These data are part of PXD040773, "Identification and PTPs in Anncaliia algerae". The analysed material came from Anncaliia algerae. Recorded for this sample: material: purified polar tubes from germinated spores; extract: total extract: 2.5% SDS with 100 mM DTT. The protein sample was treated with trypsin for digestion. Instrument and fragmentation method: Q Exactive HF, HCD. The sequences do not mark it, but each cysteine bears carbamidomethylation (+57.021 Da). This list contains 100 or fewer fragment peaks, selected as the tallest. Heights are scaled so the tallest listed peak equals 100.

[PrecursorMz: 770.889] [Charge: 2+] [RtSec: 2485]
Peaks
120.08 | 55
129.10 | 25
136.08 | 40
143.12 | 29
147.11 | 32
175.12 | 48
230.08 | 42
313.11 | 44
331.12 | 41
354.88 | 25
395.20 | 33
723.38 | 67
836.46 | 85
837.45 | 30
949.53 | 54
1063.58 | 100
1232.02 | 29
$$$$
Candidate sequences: {"DNTFNLLNTLGYR": "99%"}
Mods: none | Precursor neutral mass: 1539.763 Da | Residues the ladder does not order: D1-N2, N8-L10, G11-Y12
Peak annotations: imm F 120.08, imm Y 136.08, y1 175.12, b2 230.08, b3-H2O 313.11, b3 331.12, y3 395.20, y6 723.38, y7 836.46, y8 949.53, y9 1063.58